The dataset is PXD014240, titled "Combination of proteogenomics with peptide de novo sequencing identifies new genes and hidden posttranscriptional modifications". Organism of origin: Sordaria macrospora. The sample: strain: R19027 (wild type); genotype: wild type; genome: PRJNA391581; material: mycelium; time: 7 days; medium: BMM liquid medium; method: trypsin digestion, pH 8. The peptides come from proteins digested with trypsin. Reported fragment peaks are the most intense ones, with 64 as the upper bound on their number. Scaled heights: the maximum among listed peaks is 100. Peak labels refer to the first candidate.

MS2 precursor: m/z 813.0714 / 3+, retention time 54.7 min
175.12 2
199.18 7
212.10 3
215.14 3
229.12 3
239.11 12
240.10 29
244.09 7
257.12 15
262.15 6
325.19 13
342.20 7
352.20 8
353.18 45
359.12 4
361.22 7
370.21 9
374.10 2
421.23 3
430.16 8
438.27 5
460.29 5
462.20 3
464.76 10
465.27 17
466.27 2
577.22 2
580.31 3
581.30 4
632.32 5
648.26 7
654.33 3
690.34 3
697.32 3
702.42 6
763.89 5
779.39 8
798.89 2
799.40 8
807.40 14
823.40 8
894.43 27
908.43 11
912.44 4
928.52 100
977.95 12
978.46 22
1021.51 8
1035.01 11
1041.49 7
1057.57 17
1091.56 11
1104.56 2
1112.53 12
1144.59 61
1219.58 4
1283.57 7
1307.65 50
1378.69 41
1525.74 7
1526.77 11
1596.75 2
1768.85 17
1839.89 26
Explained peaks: y1 175.12, internal ID 229.12, b2-H2O 239.11, b2-NH3 240.10, internal EN 244.09, b2 257.12, y2 262.15, internal LID 342.20, b3-H2O 352.20, b3-NH3 353.18, internal DAGD 359.12, y3 361.22, b3 370.21, y4 460.29, y8^2 464.76, b4-H2O 465.27, b4-NH3 466.27, b5-H2O 580.31, b5-NH3 581.30, y11^2 654.33, y6 702.42, y14^2 798.89, p-NH3^3 807.40, b8-H2O 823.40, b9-H2O 894.43, b9 912.44, y8 928.52, y18^2 977.95, b10-H2O 1041.49, y9 1057.57, b11-H2O 1112.53, y10 1144.59, y11 1307.65, y12 1378.69, y13 1525.74, y16 1768.85, y17 1839.89
Leading candidate: QQLIDAGDAFAYSEPENKVVSR (0.99)
Modifications: none
Chemical formula: C106H165N29O37
Theoretical neutral mass: 2436.1921 Da
Share of listed intensity explained: 78%
Precursor neutral mass: 2436.192 Da